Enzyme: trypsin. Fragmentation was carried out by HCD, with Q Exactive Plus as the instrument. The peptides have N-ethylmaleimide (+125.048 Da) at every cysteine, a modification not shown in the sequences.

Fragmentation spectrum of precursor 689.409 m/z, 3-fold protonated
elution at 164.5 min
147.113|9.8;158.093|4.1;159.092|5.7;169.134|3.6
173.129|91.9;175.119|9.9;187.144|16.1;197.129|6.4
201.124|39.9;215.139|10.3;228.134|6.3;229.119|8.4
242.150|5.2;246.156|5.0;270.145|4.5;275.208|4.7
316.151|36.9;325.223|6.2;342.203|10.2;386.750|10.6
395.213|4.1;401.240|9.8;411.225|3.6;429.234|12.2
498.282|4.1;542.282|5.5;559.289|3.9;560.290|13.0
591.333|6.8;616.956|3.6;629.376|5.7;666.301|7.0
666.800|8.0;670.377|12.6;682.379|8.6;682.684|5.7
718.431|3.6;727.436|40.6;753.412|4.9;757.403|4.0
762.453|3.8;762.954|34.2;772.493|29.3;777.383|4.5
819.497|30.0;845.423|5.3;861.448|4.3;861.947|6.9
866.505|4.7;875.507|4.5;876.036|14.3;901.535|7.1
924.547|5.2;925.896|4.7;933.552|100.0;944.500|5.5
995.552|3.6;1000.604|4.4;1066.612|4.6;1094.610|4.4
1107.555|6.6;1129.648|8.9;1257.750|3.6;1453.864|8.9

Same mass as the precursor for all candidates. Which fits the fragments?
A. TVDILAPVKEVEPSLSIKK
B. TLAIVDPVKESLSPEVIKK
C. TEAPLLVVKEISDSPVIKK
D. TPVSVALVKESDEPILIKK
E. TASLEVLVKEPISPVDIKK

TVDILAPVKEVEPSLSIKK, choice A. Series b and y, matched ions: 19 for A, 10 for B, 2 for C, 2 for D and 2 for E.

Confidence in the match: 0.99
Peak identities: y1 at 147.113, internal PV-CO at 169.134, a2 at 173.129, internal PV at 197.129, b2 at 201.124, internal DI at 229.119, y2 at 275.208, b3 at 316.151, internal PVK at 325.223, internal DIL at 342.203, y7^2 at 386.750, a4 at 401.240, b4-H2O at 411.225, b4 at 429.234, y11^2 at 629.376, internal PVKEVE at 682.379, y13-H2O^2 at 718.431, y13^2 at 727.436, y14^2 at 762.954, y7 at 772.493, y15^2 at 819.497, y16^2 at 876.036, y8 at 901.535, y17-H2O^2 at 924.547, y17^2 at 933.552, y9 at 1000.604, b10 at 1066.612, y10 at 1129.648, y11 at 1257.750, y13 at 1453.864